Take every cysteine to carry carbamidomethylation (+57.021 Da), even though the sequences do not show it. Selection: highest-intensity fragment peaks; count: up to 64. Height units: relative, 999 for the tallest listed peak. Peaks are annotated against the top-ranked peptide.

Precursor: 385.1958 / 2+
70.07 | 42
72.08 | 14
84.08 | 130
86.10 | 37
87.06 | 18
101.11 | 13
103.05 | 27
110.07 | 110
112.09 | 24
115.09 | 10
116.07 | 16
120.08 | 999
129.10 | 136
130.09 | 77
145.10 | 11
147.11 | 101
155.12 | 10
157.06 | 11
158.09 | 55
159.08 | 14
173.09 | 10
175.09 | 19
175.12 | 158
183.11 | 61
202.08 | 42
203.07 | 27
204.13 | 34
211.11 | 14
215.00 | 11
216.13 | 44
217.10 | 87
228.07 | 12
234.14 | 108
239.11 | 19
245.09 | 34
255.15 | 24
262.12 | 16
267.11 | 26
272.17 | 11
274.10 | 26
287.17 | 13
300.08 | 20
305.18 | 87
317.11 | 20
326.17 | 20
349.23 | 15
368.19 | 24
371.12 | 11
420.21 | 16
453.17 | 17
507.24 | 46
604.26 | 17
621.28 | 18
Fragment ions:
84.08,imm. K-NH3
86.10,imm. L/I
101.11,imm. K
110.07,imm. H
129.10,y1-H2O
130.09,y1-NH3
147.11,y1
204.13,y2
239.11,a2
267.11,b2
453.17,b4
Call: HEGELGK
How sure: highly likely
Modified residues: none
Monoisotopic mass: 768.3766 Da
Share of listed intensity explained: 24%
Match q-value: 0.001
Precursor neutral mass: 768.377 Da
Residues whose order the peaks leave open: H1-E2, G3-E4

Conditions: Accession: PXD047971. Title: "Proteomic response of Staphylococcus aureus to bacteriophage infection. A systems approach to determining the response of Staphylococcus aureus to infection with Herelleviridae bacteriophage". Taxon: Staphylococcus aureus. The digest was prepared with trypsin. Instrument | Q Exactive HF.